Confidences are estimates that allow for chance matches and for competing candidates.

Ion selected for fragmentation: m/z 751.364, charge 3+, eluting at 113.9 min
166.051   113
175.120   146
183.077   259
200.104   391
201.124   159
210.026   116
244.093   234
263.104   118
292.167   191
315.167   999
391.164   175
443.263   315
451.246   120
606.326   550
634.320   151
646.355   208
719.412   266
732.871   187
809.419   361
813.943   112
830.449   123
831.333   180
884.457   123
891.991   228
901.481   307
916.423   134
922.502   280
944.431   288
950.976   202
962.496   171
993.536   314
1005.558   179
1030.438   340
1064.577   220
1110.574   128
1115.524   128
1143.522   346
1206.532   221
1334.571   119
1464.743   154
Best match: AQPYHFGDGGIFDQIYKPAQ (confidence 0.90)
Modified residues: none; Monoisotopic mass: 2251.0698 Da; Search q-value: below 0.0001; Precursor neutral mass: 2251.070 Da; Stretches of unproven order: A1-Q2, P3-G10, D13-Q14, P18-Q20
Ion assignments: 183.077 [b2-NH3] | 200.104 [b2] | 244.093 [int DQ] | 263.104 [int FD] | 292.167 [int YK] | 315.167 [y3] | 391.164 [int FDQ] | 443.263 [y4] | 606.326 [y5] | 719.412 [y6] | 830.449 [y7-NH3] | 962.496 [y8] | 1030.438 [b10] | 1115.524 [a11] | 1143.522 [b11]

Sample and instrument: Protease for the digest: trypsin. The peptides were measured on Q Exactive.